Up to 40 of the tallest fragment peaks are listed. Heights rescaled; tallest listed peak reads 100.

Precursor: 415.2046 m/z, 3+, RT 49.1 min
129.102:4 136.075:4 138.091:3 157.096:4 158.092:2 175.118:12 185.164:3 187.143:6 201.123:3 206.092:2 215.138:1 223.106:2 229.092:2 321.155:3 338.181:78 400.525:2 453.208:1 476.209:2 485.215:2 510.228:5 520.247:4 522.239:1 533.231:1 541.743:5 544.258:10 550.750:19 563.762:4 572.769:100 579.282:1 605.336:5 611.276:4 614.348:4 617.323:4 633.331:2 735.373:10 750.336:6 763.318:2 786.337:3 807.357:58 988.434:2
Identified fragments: no ion series assigned
What it could be: not identified
Neutral mass: 1242.592 Da

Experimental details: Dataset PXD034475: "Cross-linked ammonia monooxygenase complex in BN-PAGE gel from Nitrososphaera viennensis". Species of origin: Nitrososphaera viennensis EN76. Conditions of this sample: strain: EN76; material: membrane protein complex (ammonia monooxygenase band); treatment: DSSO cross-linking; medium: freshwater medium with ammonium chloride and pyruvate, continuous culture; extract: DDM membrane extract, BN-PAGE band 7. Digestion enzyme: trypsin. The measurements used Q Exactive HF as the mass spectrometer and HCD for fragmentation.